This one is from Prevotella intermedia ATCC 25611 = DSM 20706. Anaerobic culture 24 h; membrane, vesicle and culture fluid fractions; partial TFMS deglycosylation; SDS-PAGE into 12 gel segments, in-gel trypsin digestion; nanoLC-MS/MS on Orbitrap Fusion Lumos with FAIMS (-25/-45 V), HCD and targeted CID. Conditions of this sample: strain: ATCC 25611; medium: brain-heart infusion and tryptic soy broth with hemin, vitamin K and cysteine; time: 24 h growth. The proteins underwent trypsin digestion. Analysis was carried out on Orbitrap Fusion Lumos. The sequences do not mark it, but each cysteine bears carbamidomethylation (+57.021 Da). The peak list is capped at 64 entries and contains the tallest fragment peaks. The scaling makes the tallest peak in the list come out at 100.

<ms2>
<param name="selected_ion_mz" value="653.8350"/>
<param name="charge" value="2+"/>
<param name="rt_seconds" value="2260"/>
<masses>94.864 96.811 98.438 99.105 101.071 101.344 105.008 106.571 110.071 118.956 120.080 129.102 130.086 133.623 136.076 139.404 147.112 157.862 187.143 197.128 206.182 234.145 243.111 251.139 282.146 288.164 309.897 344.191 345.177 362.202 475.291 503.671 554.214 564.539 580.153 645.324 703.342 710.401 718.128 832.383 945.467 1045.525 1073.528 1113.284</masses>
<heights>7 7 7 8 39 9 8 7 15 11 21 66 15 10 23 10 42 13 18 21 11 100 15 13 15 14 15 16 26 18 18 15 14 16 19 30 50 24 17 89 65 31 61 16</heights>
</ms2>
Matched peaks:
* 147.112 = y1
* 234.145 = y2
* 362.202 = y3
* 475.291 = y4
* 703.342 = b5
* 832.383 = b6
* 945.467 = b7
* 1073.528 = b8
* 129.102 = y1-H2O
* 130.086 = y1-NH3
* 344.191 = y3-H2O
* 345.177 = y3-NH3
* 1045.525 = a8
* 645.324 = precursor-NH3²⁺
* 101.071 = imm(Q)
* 120.080 = imm(F)
Likeliest peptide: (ac)-RFELDELQSK (confidence 0.70)
Observed mass: 1305.655 Da